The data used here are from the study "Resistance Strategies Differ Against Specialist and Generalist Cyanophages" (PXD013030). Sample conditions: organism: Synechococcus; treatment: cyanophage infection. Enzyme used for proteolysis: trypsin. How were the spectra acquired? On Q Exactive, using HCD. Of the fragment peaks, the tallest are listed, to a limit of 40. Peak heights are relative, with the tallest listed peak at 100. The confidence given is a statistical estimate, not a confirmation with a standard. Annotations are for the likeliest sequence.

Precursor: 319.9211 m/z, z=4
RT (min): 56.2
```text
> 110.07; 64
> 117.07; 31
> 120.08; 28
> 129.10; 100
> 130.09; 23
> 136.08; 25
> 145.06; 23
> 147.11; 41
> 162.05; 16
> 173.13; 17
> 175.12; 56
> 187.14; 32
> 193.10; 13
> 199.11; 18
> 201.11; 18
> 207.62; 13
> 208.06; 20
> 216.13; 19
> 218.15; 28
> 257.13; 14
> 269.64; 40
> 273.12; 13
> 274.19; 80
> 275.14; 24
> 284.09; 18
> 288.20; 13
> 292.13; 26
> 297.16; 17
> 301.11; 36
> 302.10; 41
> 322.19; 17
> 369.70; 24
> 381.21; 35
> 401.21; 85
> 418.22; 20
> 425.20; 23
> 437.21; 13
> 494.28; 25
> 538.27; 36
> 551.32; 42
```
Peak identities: y1 +R at 175.12, y3 +PE at 401.21, y3++ at 201.11, y4 +H at 538.27, y4++ at 269.64, y6++ +SI at 369.70, y7++ +P at 418.22, b2 +SK at 216.13, b2-NH3 at 199.11, b4-NH3 at 425.20, imm(H) at 110.07
Proposed peptide: SKPEPSIHPER (almost certain, 99%)
Mods: none; Share of listed intensity explained: 33%; Backbone bonds with an ion: 6 of 10; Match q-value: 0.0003; Neutral mass: 1275.655 Da; Residues whose order the peaks leave open: S1-K2, P3-E4, S6-I7, P9-E10